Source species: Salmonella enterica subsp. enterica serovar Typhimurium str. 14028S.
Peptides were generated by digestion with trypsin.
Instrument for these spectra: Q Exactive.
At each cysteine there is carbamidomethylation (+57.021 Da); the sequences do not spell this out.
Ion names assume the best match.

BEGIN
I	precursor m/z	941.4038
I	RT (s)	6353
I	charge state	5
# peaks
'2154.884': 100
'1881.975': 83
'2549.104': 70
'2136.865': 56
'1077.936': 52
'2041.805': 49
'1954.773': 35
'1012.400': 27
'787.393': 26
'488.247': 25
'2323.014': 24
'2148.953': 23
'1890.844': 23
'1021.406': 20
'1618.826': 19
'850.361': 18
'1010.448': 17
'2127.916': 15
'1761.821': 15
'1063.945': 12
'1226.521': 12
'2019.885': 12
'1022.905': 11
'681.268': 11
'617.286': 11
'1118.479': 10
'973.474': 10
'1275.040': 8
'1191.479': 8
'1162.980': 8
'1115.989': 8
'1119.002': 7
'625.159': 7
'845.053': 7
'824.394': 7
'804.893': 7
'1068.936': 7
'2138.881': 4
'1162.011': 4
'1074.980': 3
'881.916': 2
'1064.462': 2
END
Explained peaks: 488.247 -> y4+; 617.286 -> y5+; 681.268 -> b17+++; 787.393 -> y7+; 850.361 -> y22+++; 973.474 -> y8+; 1010.448 -> y17++; 1012.400 -> b17-H2O++; 1021.406 -> b17++; 1068.936 -> b18-H2O++; 1074.980 -> y18++; 1077.936 -> b18++; 1118.479 -> y19++; 1162.011 -> y20++; 1226.521 -> y21++; 1275.040 -> y22++; 1761.821 -> y15+; 1890.844 -> y16+; 1954.773 -> b16+; 2019.885 -> y17+; 2041.805 -> b17+; 2136.865 -> b18-H2O+; 2148.953 -> y18+; 2154.884 -> b18+; 2323.014 -> y20+; 2549.104 -> y22+
Best match: SCACTTCHCIVREGFDSLPESSEEEDDMLDKAWGLEPESR 90%
Matched intensity: 76%
Bonds covered: 14 of 39
Observed mass: 4701.983 Da
Order not shown by the fragments: S1-D16, D26-A32, G34-L35, P37-R40